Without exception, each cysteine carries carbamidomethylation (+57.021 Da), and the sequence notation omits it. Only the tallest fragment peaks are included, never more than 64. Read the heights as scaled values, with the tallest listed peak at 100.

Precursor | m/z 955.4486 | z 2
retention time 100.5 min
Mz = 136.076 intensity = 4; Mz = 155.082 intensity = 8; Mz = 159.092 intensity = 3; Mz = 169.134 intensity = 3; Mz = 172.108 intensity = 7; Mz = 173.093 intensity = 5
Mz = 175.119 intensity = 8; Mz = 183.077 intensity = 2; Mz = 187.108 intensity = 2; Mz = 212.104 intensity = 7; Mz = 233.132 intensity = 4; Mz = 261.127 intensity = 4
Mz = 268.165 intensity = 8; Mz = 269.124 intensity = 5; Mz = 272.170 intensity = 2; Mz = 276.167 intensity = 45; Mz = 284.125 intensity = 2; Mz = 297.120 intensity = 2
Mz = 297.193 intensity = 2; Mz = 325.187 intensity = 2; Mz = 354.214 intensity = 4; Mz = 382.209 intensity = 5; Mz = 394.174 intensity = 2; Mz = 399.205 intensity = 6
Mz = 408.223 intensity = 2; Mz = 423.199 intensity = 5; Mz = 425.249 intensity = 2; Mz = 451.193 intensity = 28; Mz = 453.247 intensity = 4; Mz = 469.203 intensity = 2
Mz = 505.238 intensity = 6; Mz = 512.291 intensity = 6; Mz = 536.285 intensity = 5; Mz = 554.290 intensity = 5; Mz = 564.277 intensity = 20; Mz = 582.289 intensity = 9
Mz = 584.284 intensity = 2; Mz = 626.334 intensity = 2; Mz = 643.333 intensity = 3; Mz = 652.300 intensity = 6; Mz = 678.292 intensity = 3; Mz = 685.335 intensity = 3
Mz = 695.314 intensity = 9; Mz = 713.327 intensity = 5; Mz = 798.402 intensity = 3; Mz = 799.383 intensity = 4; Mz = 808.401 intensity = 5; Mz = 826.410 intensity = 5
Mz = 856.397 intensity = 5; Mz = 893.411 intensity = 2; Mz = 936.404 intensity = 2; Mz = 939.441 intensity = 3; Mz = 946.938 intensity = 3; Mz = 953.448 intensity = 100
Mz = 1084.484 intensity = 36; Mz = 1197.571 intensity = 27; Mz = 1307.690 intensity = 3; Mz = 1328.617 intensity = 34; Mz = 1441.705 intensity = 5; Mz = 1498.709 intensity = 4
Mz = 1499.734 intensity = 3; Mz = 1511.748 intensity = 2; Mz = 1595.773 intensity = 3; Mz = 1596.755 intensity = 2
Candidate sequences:
* EAGGPGLMLMPGFFGGDTR - 0.99
Modifications: none; Chemical formula: C84H128N22O25S2; Calculated mass: 1908.8862 Da; Share of listed intensity explained: 85%; Backbone bonds with an ion: 13 of 18; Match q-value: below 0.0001; Taxon: Myxococcus xanthus; Observed mass: 1908.883 Da
Matched peaks: y9 953.45; y2 276.17; y10 1084.48; y12 1328.62; b6-H2O 451.19; y11 1197.57; b7-H2O 564.28; b8-H2O 695.31; b7 582.29; internal PGL 268.17; internal GP 155.08; y1 175.12; internal GGP 212.10; internal PGLML 512.29; y5 505.24; y6 652.30; internal PGLM 399.21; y8 856.40; b9-H2O 808.40; y13 1441.71; a7 554.29; a2 173.09; internal GGPG 269.12; b9 826.41; b8 713.33; y14 1498.71; y7 799.38; internal PGLMLM 643.33; y15 1595.77; b10-H2O 939.44; y15^2 798.40; precursor-NH3^2 946.94; a8 685.34; b6 469.20; b4-H2O 297.12; b2-H2O 183.08; b5-H2O 394.17; internal GPGL 325.19

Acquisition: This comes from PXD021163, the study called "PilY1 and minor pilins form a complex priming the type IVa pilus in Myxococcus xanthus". Species sampled: Myxococcus xanthus DK 1622. Experimental condition: strain: DK1622 derivative. The protein sample was treated with trypsin for digestion. Mass spectrometer used: Q Exactive.